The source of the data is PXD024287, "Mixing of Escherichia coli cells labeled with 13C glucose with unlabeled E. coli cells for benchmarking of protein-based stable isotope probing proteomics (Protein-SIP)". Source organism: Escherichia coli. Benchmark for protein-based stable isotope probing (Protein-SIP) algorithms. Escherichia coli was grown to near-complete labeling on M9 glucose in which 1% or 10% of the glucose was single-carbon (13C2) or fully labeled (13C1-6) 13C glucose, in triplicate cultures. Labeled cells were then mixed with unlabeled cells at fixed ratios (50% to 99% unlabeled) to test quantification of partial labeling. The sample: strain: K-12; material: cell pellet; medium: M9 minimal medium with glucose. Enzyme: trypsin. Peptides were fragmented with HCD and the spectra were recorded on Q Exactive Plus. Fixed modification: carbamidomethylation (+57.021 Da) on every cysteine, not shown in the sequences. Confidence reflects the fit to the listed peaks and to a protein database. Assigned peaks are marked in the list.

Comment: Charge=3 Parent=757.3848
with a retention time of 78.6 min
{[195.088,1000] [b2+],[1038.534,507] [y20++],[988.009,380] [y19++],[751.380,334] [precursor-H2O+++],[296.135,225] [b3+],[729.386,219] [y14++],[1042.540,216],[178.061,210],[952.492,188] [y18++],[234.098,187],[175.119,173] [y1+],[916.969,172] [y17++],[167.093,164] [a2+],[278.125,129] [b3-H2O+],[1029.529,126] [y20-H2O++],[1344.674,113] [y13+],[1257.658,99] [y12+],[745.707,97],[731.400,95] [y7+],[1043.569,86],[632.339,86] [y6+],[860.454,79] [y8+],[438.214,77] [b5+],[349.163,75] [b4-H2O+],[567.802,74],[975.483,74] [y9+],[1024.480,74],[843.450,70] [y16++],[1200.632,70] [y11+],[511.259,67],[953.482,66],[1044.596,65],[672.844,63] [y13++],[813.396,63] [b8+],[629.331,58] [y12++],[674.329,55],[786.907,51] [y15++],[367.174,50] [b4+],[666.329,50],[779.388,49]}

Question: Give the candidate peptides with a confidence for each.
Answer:
#1 GHTAAFIDLSGPKDEVSAALDR (near certain)

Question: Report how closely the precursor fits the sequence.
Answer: The computed m/z is 757.3852; the error is therefore -0.6 ppm.